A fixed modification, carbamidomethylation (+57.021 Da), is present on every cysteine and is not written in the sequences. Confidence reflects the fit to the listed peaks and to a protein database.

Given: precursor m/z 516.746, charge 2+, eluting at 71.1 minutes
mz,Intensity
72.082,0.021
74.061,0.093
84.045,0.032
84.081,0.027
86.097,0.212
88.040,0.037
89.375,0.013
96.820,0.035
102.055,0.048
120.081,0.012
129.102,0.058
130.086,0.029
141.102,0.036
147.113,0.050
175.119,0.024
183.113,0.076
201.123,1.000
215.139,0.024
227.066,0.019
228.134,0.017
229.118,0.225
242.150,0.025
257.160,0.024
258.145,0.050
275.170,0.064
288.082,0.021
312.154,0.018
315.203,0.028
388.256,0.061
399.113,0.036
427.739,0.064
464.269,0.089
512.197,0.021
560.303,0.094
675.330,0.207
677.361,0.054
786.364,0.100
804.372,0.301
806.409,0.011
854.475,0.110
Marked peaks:
147.113,y1 +K
275.170,y2 +Q
388.256,y3 +L
560.303,y5 +GD
675.330,y6 +D
804.372,y7 +E
229.118,b2 +DL
129.102,y1-H2O
130.086,y1-NH3
257.160,y2-H2O
258.145,y2-NH3
786.364,y7-H2O
512.197,b5-H2O
88.040,a1
201.123,a2
242.150,int. LQ
288.082,int. DGD
84.045,imm E-H2O
84.081,imm K-NH3
86.097,imm L/I
102.055,imm E
Sequence: DLEDGDLQK, 99%
Elemental formula: C42H69N11O19
Theoretical neutral mass: 1031.4771 Da
Share of listed intensity explained: 78%
Observed mass: 1031.477 Da

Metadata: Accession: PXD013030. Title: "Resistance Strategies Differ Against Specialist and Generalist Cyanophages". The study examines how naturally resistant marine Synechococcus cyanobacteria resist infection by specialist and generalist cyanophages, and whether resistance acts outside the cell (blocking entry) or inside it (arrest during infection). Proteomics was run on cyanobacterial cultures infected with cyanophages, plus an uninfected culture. Sample conditions: organism: Synechococcus; treatment: uninfected. The protease here was trypsin. Instrument: Q Exactive; fragmentation: HCD.